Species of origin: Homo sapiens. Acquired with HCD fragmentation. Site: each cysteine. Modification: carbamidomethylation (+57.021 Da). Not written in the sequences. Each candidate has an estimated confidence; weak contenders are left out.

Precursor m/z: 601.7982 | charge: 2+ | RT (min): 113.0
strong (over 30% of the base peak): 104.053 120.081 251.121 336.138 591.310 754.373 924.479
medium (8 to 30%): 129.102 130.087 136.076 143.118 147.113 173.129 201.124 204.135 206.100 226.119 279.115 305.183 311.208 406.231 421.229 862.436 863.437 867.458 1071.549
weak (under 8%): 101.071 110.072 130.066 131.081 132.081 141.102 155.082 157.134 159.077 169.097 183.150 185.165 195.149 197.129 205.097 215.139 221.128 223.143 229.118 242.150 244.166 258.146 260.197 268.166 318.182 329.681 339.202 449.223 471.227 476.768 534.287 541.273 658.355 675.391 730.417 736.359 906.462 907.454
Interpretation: MFGLYGQTTGK (prob. 99%)
Monoisotopic mass: 1201.5801 Da
Bonds covered: 10 of 10
Protein: Small COPII coat GTPase SAR1B (SAR1B, Q9Y6B6)
Location: 150-160
Precursor neutral mass: 1201.582 Da
Residues whose order the peaks leave open: none
Peak identities: 251.121 is a2, 924.479 is y9, 754.373 is y7, 336.138 is b3, 591.310 is y6, 104.053 is imm(M), 120.081 is imm(F), 279.115 is b2, 129.102 is y1-18, 147.113 is y1, 130.087 is y1-17, 406.231 is y4, 1071.549 is y10, 136.076 is imm(Y), 305.183 is y3, 204.135 is y2, 421.229 is a4, 867.458 is y8, 101.071 is imm(Q), 318.182 is int. FGL, 131.081 is int. TG-28, 205.097 is int. FG, 159.077 is int. TG, 534.287 is y5, 449.223 is b4, 907.454 is y9-17, 736.359 is y7-18, 906.462 is y9-18